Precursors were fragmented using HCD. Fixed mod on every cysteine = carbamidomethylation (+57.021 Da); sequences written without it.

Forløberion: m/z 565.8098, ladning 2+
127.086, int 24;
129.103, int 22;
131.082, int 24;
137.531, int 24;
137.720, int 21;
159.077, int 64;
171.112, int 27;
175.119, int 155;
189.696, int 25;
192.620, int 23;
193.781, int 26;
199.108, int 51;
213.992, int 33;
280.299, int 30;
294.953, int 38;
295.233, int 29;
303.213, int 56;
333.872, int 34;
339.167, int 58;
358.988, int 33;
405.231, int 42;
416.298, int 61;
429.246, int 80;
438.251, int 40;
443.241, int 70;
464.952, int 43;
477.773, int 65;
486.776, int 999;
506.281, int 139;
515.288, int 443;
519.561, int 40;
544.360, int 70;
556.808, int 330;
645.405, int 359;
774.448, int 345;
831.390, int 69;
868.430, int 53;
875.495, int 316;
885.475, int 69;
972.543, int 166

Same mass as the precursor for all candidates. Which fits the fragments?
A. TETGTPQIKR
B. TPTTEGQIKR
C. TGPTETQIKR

Answer: C, TGPTETQIKR. Ion matches (b and y): 5 for A, 6 for B and 12 for C.

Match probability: 0.99
Matched peaks:
y8++	486.776
y9++	515.288
y5+	645.405
y6+	774.448
precursor-H2O++	556.808
y7+	875.495
y8+	972.543
y1+	175.119
y9-H2O++	506.281
y7-H2O++	429.246
y4+	544.360
y8-H2O++	477.773
b2+	159.077
y3+	416.298
b4-H2O+	339.167
y2+	303.213
internal-PT	199.108
y7++	438.251
internal-PT-CO	171.112
a2+	131.082